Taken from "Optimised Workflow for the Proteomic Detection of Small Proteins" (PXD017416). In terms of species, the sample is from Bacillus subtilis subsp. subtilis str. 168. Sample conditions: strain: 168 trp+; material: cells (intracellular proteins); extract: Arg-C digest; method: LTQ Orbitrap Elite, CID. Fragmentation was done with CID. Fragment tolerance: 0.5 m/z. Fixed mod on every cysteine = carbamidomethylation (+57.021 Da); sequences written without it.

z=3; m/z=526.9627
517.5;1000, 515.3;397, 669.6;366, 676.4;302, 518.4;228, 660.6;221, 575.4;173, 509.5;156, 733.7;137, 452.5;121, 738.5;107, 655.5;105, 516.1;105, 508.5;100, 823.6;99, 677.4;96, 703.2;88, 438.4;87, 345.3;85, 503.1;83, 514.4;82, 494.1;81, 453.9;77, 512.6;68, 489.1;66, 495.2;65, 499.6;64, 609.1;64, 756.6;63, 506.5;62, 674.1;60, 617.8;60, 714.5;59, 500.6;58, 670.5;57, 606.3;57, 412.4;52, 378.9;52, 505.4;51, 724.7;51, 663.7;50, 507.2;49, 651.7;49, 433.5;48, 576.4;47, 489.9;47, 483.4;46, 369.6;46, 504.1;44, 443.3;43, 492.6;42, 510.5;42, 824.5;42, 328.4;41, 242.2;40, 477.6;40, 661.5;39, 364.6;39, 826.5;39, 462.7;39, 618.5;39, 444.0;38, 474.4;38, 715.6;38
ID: LKEKGVTFTTEPTK
Probability correct: 0.99
Elemental formula: C71H119N17O23; Backbone bonds with an ion: 8 of 13; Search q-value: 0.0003; Source protein: Uncharacterized protein YurT (yurT, O32161); Location: 92-105; Species: Bacillus subtilis
Fragment assignments: y12++ (669.6), y6+ (676.4), y12-H2O++ (660.6), y5+ (575.4), y13++ (733.7), b8++ (452.5), b7-H2O+ (738.5), b6+ (655.5), y7+ (823.6), y6+ isotope (677.4), y3+ (345.3), b9++ (503.1), b7+ (756.6), y5+ isotope (576.4), y7+ isotope (824.5), b2+ (242.2), y4+ (474.4)